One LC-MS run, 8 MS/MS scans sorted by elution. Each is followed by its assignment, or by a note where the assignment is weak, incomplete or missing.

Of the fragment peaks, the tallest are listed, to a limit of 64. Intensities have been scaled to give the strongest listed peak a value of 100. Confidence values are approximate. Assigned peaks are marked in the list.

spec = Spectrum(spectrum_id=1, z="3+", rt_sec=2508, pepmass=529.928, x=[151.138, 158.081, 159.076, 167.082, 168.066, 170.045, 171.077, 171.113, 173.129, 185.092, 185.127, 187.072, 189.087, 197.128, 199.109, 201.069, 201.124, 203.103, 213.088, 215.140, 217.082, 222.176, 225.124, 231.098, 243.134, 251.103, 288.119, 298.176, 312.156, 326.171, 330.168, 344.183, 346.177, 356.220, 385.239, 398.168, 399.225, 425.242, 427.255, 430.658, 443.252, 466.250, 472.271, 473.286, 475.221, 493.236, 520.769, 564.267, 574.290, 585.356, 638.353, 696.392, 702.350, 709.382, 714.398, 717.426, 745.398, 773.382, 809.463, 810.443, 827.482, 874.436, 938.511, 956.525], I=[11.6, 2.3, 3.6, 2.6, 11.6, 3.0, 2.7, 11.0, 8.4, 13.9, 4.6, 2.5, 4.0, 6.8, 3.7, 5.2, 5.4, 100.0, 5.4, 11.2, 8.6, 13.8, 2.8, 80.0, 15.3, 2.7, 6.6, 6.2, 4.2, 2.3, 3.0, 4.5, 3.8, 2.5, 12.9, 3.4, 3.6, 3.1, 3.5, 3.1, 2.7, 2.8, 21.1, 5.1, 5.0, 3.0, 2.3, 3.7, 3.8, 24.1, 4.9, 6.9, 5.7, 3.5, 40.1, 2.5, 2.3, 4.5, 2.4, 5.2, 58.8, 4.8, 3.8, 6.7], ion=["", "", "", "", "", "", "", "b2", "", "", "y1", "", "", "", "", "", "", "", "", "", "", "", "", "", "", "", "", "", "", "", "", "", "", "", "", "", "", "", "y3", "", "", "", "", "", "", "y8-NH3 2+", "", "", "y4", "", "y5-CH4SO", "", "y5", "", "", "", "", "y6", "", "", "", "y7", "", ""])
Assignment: GLSEAAGQTAQM[Oxidation]LER[Label:13C(6)15N(4)]
P(correct): 80%

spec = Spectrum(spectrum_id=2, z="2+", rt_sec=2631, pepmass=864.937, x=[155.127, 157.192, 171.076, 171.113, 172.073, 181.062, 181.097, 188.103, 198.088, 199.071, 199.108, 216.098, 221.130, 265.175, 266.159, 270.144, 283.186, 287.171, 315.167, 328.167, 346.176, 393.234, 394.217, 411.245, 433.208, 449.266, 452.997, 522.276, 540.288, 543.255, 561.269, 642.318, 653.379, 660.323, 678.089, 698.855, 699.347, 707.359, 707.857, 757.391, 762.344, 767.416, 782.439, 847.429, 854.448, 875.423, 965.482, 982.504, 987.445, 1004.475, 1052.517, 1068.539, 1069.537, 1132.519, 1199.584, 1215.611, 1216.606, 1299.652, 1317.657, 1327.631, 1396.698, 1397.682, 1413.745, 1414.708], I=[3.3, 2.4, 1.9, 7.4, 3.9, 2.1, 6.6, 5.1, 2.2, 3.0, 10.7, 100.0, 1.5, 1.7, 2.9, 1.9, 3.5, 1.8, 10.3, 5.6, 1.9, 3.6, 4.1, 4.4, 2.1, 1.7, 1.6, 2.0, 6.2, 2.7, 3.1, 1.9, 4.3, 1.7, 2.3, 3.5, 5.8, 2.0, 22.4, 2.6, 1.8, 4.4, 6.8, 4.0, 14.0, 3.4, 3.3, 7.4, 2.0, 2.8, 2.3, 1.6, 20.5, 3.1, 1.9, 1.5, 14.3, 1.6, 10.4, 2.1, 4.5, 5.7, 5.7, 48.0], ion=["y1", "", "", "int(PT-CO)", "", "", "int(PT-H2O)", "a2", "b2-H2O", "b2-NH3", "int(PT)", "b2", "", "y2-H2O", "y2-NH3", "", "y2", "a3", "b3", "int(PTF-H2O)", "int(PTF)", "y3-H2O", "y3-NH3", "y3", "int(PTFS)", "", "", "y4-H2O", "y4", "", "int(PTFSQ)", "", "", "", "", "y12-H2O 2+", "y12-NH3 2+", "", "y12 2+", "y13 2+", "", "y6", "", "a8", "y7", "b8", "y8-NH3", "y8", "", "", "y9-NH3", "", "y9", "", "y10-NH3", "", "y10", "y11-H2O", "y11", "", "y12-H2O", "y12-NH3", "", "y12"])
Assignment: TNVPTFSQSNLEQQK[Label:13C(6)15N(2)]
P(correct): 99%

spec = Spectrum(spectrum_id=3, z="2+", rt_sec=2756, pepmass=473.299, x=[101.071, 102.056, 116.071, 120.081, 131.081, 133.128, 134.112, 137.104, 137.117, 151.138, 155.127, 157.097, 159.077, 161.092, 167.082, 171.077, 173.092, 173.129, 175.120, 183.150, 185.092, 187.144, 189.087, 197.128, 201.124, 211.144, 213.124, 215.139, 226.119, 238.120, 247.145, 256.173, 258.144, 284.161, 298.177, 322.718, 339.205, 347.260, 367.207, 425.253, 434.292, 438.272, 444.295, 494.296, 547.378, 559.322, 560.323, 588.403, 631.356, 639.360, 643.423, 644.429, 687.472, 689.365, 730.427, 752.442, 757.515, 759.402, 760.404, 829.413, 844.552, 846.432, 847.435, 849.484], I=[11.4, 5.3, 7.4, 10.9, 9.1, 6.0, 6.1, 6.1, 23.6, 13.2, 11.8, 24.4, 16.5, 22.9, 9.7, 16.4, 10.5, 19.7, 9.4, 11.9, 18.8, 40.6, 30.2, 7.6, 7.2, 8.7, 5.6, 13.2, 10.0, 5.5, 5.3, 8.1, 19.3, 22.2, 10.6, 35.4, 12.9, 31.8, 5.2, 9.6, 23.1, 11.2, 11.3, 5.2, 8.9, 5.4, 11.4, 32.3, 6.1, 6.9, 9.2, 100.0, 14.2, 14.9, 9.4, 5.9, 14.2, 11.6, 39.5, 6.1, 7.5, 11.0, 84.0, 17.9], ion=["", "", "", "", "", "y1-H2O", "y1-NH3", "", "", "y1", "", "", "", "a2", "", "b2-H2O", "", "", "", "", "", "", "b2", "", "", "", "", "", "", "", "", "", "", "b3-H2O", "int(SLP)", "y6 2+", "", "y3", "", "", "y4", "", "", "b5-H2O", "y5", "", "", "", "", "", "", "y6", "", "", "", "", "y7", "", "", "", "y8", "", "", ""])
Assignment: TSLPLSPVK[Label:2H(4)]
P(correct): 99%

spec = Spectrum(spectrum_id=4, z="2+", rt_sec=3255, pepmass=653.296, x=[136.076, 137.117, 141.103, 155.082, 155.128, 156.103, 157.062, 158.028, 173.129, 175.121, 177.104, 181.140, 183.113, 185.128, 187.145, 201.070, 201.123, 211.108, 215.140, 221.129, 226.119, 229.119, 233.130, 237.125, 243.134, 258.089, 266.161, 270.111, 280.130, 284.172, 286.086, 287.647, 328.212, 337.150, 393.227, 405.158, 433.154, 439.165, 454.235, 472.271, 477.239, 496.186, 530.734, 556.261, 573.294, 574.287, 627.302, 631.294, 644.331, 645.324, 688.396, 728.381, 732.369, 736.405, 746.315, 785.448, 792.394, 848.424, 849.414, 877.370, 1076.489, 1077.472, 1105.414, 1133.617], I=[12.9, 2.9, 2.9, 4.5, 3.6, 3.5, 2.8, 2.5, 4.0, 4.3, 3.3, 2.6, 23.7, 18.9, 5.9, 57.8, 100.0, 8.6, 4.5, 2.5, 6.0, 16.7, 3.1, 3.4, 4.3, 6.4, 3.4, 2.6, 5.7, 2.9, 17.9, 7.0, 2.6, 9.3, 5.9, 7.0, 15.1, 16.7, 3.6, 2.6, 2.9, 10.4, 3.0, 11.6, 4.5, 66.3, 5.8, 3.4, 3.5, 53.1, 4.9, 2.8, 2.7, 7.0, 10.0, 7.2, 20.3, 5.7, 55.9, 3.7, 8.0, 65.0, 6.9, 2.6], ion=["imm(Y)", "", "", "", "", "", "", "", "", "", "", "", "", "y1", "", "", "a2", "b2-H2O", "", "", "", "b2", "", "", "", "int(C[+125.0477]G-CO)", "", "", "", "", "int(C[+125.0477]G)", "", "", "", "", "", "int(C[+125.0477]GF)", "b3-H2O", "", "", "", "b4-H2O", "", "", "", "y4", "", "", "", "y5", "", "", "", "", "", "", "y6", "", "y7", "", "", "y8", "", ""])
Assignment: EVC[+125.0477]GFAPYER[+10.0083]
P(correct): 90%

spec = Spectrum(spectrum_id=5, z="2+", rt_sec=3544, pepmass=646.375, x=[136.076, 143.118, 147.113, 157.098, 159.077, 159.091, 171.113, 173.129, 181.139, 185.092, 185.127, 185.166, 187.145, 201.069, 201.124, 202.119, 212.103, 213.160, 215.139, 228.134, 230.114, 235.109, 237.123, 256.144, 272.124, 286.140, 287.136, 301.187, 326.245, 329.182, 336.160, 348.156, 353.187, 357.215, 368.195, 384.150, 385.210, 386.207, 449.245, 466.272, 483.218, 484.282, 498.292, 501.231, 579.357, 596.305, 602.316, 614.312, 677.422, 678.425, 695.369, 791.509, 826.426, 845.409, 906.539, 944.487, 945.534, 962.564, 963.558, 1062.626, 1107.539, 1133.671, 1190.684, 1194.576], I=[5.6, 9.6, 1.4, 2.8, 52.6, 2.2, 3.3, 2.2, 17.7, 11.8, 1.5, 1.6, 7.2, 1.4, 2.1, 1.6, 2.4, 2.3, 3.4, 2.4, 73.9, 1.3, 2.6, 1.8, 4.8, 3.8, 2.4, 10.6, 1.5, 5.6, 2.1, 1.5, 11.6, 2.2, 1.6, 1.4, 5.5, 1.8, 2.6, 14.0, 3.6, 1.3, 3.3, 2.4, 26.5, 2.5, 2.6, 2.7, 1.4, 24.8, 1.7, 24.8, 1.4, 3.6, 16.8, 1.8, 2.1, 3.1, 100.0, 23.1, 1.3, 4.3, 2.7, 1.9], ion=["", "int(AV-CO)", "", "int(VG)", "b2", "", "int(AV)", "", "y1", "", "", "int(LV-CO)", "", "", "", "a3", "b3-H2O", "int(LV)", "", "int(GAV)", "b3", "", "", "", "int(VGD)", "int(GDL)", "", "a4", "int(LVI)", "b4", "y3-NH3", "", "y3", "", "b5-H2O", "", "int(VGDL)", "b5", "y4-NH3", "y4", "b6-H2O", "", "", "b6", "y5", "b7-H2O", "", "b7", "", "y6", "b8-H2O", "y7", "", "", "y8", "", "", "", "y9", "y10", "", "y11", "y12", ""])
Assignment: TGAVGDLVIIGDR[Label:13C(6)]
P(correct): 90%

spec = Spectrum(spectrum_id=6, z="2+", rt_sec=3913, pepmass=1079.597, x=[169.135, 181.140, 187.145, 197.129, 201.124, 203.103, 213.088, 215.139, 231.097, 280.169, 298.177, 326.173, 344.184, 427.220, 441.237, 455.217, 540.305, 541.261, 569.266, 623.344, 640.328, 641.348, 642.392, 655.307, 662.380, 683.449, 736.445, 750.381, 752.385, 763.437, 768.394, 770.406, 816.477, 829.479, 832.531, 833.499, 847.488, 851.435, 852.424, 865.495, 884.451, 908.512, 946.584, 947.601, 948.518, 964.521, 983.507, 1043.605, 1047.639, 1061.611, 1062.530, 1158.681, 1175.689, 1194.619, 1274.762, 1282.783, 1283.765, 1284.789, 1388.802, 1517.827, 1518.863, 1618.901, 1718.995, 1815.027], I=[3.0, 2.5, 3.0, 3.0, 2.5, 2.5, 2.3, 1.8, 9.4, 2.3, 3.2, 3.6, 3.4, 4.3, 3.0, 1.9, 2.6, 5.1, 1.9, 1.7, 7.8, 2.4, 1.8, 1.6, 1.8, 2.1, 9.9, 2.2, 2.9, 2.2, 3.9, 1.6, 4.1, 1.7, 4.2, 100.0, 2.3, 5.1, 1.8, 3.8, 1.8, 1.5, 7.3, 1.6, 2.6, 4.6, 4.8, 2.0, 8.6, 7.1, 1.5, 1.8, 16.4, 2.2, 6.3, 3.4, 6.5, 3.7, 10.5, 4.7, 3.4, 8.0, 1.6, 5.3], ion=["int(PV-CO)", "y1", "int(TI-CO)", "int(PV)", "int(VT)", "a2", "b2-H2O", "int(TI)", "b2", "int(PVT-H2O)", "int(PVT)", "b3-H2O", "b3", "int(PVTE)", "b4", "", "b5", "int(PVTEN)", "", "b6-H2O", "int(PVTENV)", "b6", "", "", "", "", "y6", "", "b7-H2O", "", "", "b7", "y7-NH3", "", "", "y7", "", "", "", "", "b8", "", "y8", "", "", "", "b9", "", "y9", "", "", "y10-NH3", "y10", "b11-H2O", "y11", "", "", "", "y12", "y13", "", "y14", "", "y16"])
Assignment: TELPVTENVQTIPPPYVVR[Label:13C(6)]
P(correct): 99%

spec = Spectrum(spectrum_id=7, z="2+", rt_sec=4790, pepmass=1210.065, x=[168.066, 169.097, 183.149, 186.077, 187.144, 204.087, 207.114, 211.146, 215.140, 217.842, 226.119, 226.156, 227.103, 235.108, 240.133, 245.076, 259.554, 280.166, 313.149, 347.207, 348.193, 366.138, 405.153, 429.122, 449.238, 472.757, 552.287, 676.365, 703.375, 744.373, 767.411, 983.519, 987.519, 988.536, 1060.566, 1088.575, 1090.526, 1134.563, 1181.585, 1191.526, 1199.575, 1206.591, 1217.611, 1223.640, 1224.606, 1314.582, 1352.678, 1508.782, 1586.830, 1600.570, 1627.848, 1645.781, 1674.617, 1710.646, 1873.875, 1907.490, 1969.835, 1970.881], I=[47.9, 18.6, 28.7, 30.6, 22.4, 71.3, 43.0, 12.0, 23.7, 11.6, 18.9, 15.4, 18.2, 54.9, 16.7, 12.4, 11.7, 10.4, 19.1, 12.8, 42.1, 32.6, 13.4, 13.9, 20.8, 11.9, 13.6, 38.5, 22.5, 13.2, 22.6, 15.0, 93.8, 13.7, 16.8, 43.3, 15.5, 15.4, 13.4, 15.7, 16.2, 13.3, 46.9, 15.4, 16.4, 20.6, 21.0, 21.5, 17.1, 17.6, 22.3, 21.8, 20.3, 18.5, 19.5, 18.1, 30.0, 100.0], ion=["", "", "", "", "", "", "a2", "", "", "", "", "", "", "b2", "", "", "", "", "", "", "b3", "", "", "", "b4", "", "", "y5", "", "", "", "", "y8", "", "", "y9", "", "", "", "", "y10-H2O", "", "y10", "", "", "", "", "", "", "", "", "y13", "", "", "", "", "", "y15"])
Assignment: SFLTPC[+125.0477]C[+125.0477]SLETPVDSQLYR[+10.0083]
P(correct): 90%

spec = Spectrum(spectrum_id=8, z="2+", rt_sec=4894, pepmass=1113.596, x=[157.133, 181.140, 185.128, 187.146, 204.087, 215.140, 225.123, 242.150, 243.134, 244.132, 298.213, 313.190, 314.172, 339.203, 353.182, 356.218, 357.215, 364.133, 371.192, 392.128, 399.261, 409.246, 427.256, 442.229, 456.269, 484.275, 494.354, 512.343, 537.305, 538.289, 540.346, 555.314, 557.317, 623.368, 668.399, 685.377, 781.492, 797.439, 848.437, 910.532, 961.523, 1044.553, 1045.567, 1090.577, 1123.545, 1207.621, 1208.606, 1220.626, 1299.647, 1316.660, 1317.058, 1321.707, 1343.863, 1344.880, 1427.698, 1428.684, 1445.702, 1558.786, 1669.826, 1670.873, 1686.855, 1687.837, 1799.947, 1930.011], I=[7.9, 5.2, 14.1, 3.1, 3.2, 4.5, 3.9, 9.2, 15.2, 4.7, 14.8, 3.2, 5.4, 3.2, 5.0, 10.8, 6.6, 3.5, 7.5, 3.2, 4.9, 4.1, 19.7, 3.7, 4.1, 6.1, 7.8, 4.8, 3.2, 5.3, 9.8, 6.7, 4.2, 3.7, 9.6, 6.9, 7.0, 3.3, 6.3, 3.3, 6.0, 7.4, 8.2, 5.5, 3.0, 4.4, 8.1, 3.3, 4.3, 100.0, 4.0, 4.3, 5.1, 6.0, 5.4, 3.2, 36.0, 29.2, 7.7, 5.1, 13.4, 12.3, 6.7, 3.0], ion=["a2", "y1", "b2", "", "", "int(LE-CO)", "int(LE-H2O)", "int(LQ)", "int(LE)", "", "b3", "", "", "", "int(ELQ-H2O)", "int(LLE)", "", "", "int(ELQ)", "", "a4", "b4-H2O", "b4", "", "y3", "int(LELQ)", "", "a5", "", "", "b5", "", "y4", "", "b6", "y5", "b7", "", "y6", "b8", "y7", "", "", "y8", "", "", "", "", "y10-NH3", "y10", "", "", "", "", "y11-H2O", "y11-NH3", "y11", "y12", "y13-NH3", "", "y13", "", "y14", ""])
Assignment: ALLELQLEPEELYQTFQR[Label:13C(6)]
P(correct): 99%

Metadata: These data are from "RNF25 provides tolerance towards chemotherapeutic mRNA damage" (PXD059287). Taxonomy: Homo sapiens. Sample conditions: strain: HAP1; material: cells; dose: 5 µM; time: 4 hours; extract: diGly (ubiquitin remnant) peptide enrichment. The sample was digested using trypsin. Spectra were recorded on Q Exactive Plus using HCD fragmentation.